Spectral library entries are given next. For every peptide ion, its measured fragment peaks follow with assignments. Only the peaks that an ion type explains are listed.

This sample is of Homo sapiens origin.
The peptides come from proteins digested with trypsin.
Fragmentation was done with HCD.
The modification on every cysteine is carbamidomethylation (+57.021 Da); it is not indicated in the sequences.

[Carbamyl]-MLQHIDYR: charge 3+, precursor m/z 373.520
110.072  27 "immonium H"; 136.076  4 "immonium Y"; 147.059  4 "a1"; 175.120  8 "y1"; 242.151  5 "int LQ";
260.144  48 "a2"; 266.126  2 "int QH"; 277.133  9 "b4++"; 283.652  3 "y4++"; 288.139  10 "b2";
321.157  3 "y2-NH3"; 338.184  100 "y2"; 352.181  40 "y5++"; 366.179  6 "int HID"; 367.844  2 "precursor-NH3+++";
379.210  6 "int LQH"; 391.188  3 "b6++"; 407.205  40 "y6-H2O++"; 407.696  37 "y6-NH3++"; 416.215  8 "y6++";
453.211  52 "y3"; 472.753  22 "y7++"; 494.240  2 "int QHID"; 525.263  8 "a4"; 536.231  2 "b4-NH3";
553.258  12 "b4"; 566.296  34 "y4"; 703.356  27 "y5"; 814.389  3 "y6-NH3"
Certainty: near certain, 99%

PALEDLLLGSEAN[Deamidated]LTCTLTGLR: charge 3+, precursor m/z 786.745
169.098  14 "b2"; 175.119  25 "y1"; 199.071  5 "int SE-H2O"; 215.139  5 "int LT"; 217.082  4 "int SE";
227.176  3 "int LL"; 240.135  4 "int LGS-H2O"; 258.143  3 "int LGS"; 262.085  3 "int TC"; 282.181  10 "b3";
316.115  4 "int EAN[Deamidated]"; 345.226  31 "y3"; 358.159  4 "int LED"; 403.145  3 "int SEAN[Deamidated]"; 411.224  21 "b4";
446.273  39 "y4"; 461.245  3 "y8++"; 471.248  4 "int LEDL"; 508.241  10 "b5-H2O"; 526.249  26 "b5";
559.358  19 "y5"; 611.342  4 "a6"; 621.327  11 "b6-H2O"; 639.337  32 "b6"; 660.403  41 "y6";
724.424  14 "a7"; 734.404  11 "b7-H2O"; 752.421  67 "b7"; 802.418  4 "y7-H2O"; 820.434  80 "y7";
837.507  5 "a8"; 865.500  30 "b8"; 903.474  4 "y8-H2O"; 921.482  100 "y8"; 991.545  5 "b10-H2O";
1034.571  30 "y9"; 1131.584  4 "y10-H2O"; 1149.598  45 "y10"; 1220.621  26 "y11"; 1324.672  28 "b13";
1475.730  4 "y14-H2O"; 1493.742  11 "y14"
Certainty: near certain, 99%

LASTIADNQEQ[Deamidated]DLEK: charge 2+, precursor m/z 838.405
185.128  18 "b2"; 197.128  2 "int TI-H2O"; 215.139  5 "int TI"; 243.131  2 "int LE"; 254.150  4 "b3-H2O";
272.161  3 "b3"; 276.154  2 "y2"; 284.160  11 "int STI-H2O"; 302.170  4 "int STI"; 345.211  5 "a4";
355.197  18 "b4-H2O"; 373.208  5 "b4"; 458.295  5 "a5"; 468.282  5 "b5-H2O"; 486.295  3 "b5";
504.268  5 "y4"; 633.309  5 "y5"; 762.350  4 "y6"; 1004.452  14 "y8"; 1119.475  40 "y9";
1190.515  100 "y10"; 1303.589  20 "y11"; 1404.631  5 "y12"
Certainty: near certain, 99%

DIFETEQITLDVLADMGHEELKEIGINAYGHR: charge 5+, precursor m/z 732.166
120.081  27 "immonium F"; 136.076  8 "immonium Y"; 175.119  8 "y1"; 185.165  7 "int VL-CO"; 187.109  9 "int DV-CO";
187.145  30 "int IT-CO"; 201.124  100 "a2"; 203.103  6 "int ET-CO"; 213.161  5 "int VL"; 215.104  7 "int DV";
215.140  17 "int IT"; 229.119  38 "b2"; 231.098  7 "int ET"; 249.124  15 "int FE-CO"; 258.110  5 "int EQ";
277.119  23 "int FE"; 328.187  8 "int LDV"; 330.167  17 "int TLD"; 359.156  13 "int TEQ"; 369.200  8 "y3";
376.189  9 "b3"; 378.168  6 "int FET"; 429.235  6 "int TLDV"; 505.231  7 "b4"; 532.265  11 "y4";
603.303  8 "y5"; 606.279  5 "b5"; 651.995  5 "y17+++"; 714.016  21 "y19+++"; 717.342  24 "y6";
751.710  27 "y20+++"; 823.077  24 "y22+++"; 823.409  42 "y22+++ 13C"; 830.427  6 "y7"; 860.770  19 "y23+++";
863.377  9 "b7"; 887.451  32 "y8"; 894.454  26 "y24+++"; 911.968  12 "y16++"; 932.156  9 "y25+++";
976.464  6 "b8"; 977.484  14 "y17++"; 1000.534  11 "y9"; 1035.001  15 "y18++"; 1070.520  30 "y19++";
1077.514  5 "b9"; 1127.061  22 "y20++"; 1129.577  11 "y10"; 1176.596  6 "y21++"; 1234.118  11 "y22++";
1341.178  6 "y24++"
Certainty: near certain, 99%